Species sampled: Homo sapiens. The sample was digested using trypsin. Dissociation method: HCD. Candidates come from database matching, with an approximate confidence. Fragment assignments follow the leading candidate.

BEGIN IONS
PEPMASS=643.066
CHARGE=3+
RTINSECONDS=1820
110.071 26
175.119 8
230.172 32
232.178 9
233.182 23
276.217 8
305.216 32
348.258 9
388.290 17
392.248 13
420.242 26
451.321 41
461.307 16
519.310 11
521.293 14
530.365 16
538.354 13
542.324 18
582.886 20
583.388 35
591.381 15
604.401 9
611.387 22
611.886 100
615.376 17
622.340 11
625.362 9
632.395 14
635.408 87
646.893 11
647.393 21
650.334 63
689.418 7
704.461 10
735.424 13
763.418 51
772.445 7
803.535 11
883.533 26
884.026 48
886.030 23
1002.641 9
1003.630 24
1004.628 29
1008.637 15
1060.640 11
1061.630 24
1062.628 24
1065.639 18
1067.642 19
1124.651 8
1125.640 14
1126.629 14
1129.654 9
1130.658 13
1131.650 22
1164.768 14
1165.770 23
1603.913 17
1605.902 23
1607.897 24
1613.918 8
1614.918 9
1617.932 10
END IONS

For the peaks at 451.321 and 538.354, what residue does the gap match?
The interval measures 87.033 and matches serine (S), residue mass 87.032.

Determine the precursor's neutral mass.
1926.176 Da [(m/z − 1.00728) × 3].

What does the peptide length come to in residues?
9 residues in total.

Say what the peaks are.
ion	m/z
y1	451.321
y2	538.354
y3	635.408
y5	1164.768
y5(2+)	582.886
b1	392.248
b2	521.293
b3	650.334
b4	763.418
b6(2+)	646.893
a3	622.340
a4	735.424
whole tag	305.216

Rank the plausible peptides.
[TMTpro]-SEEIPK[TMTpro]PSK[TMTpro]
Confidence: 0.90

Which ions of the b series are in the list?
b1, b2, b3, b4 and b6.